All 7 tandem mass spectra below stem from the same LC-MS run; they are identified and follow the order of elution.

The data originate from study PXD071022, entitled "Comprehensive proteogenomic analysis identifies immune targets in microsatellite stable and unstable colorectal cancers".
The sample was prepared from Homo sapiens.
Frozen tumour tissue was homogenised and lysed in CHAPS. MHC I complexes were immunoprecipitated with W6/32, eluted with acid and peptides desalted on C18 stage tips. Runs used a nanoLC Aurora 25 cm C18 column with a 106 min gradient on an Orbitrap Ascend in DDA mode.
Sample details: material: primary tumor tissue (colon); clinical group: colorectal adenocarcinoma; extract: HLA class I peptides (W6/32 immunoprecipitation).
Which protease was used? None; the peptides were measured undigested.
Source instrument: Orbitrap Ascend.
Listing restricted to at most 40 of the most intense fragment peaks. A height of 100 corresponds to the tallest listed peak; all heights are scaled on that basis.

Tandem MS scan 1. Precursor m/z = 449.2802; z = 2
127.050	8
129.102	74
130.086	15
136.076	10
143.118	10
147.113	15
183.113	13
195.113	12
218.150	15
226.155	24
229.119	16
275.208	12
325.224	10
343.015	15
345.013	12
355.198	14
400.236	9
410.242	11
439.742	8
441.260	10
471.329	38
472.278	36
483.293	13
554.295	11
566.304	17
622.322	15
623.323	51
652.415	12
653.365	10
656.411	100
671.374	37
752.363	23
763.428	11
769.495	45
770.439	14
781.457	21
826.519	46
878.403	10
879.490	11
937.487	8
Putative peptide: AGIGQPVKK
Chance of being right: 0.99
Formula: C40H72N12O11; Precursor mass error: +1.7 ppm; Explained intensity: 42%; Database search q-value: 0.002; Neutral mass: 896.546 Da
Fragment ions:
147.113  y1
275.208  y2
471.329  y4
656.411  y6
769.495  y7
826.519  y8
129.102  y1-H2O
130.086  y1-NH3
325.224  internal PVK

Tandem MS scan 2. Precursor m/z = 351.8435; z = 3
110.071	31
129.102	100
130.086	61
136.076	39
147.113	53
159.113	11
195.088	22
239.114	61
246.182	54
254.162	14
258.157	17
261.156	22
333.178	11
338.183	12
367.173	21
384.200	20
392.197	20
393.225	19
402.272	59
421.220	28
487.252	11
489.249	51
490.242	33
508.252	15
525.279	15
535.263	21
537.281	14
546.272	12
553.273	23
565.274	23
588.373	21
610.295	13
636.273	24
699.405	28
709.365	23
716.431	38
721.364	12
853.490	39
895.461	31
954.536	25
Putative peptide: RTYSGPMNK
Chance of being right: 0.99
Formula: C44H72N14O14S; Precursor mass error: +1.3 ppm; Explained intensity: 44%; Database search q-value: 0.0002; Neutral mass: 1052.509 Da
Fragment ions:
147.113  y1
261.156  y2
392.197  y3
489.249  y4
546.272  y5
258.157  b2
421.220  b3
508.252  b4
565.274  b5
129.102  y1-H2O
130.086  y1-NH3
490.242  b4-H2O
393.225  a3
537.281  a5
136.076  Y immonium
Apparently also in the isolation window: VTHQSVGVVK/3 at m/z 351.87, with y2 246.182, b3 338.183, y4 402.272, b5 553.273, y6 588.373, b7 709.365, y7 716.431, y8 853.490, y9 954.536

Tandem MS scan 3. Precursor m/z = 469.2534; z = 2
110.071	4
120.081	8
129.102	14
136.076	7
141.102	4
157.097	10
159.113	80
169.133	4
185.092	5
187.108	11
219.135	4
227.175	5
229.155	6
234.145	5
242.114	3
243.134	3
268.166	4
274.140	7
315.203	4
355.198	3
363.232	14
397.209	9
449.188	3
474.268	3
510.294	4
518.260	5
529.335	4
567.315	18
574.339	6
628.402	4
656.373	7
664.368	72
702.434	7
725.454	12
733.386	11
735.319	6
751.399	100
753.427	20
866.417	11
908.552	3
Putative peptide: SVSPGLYSK
Chance of being right: 0.99
Formula: C42H68N10O14; Precursor mass error: +0.6 ppm; Explained intensity: 72%; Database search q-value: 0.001; Neutral mass: 936.492 Da
Fragment ions:
234.145  y2
397.209  y3
510.294  y4
567.315  y5
664.368  y6
751.399  y7
187.108  b2
274.140  b3
129.102  y1-H2O
733.386  y7-H2O
159.113  a2
157.097  internal SP-CO
185.092  internal SP
242.114  internal SPG
268.166  internal PGL
355.198  internal SPGL
518.260  internal PGLYS
136.076  Y immonium
Apparently also in the isolation window: AAAPVLTPAK/2 at m/z 469.79, with y3 315.203, y5 529.335, y6 628.402, y7 725.454

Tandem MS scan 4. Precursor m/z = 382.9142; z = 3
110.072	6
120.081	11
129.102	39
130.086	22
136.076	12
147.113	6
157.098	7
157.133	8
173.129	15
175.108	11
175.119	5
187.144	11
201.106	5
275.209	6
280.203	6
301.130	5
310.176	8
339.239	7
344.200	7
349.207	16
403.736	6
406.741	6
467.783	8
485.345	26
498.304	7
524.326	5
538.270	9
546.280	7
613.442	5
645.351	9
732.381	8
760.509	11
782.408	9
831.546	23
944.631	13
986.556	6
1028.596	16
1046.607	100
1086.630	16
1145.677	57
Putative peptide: TTLAFKPIKK
Chance of being right: 0.99
Formula: C55H95N13O13; Precursor mass error: +3.1 ppm; Explained intensity: 32%; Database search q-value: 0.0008; Neutral mass: 1145.721 Da
Fragment ions:
147.113  y1
275.209  y2
485.345  y4
613.442  y5
760.509  y6
831.546  y7
944.631  y8
129.102  y1-H2O
130.086  y1-NH3
175.108  a2
339.239  internal KPI
120.081  F immonium

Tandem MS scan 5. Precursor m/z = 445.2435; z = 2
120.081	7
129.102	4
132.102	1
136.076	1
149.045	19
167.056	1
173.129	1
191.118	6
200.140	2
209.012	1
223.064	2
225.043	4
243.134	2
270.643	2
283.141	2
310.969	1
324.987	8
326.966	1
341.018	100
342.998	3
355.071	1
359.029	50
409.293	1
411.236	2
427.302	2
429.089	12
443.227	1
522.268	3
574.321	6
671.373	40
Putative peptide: AFPGGAKEL
Chance of being right: 0.90
Formula: C41H64N10O12; Precursor mass error: +2.2 ppm; Explained intensity: 23%; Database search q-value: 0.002; Neutral mass: 888.472 Da
Fragment ions:
132.102  y1
574.321  y6
671.373  y7
243.134  y2-H2O
191.118  a2
283.141  internal PGGA
411.236  internal PGGAK
120.081  F immonium

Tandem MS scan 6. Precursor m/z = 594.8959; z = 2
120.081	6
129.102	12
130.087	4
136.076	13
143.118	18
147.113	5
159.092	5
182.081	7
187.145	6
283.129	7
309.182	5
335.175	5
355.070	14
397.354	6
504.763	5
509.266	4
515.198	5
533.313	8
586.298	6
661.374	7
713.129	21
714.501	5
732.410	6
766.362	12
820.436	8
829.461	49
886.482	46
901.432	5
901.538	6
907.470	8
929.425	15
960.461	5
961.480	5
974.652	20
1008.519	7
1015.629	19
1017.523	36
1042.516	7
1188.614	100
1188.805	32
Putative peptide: TIFIIKGLRK
Chance of being right: 0.90
Formula: C57H101N15O12; Precursor mass error: +1.5 ppm; Explained intensity: 11%; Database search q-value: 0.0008; Neutral mass: 1187.777 Da
Fragment ions:
147.113  y1
714.501  y6
974.652  y8
129.102  y1-H2O
130.087  y1-NH3
187.145  a2
120.081  F immonium

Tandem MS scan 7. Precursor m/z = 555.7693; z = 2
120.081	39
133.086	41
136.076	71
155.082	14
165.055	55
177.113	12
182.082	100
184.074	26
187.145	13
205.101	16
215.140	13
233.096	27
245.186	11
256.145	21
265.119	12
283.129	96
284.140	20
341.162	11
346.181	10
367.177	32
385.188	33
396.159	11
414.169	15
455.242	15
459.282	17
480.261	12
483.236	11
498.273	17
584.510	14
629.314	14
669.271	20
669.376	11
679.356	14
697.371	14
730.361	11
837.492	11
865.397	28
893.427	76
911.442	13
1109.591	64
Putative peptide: AGAPWTLMTY
Chance of being right: 0.99
Formula: C52H75N11O14S; Precursor mass error: +2.2 ppm; Explained intensity: 65%; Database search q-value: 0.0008; Neutral mass: 1109.524 Da
Fragment ions:
182.082  y1
283.129  y2
414.169  y3
911.442  y7
483.236  b5
697.371  b7
265.119  y2-H2O
396.159  y3-H2O
893.427  y7-H2O
679.356  b7-H2O
455.242  a5
669.376  a7
187.145  internal TL-CO
205.101  internal MT-CO
215.140  internal TL
233.096  internal MT
256.145  internal PW-CO
284.140  internal PW
346.181  internal TLM
367.177  internal PWT-H2O
385.188  internal PWT
498.273  internal PWTL
629.314  internal PWTLM
730.361  internal PWTLMT
136.076  Y immonium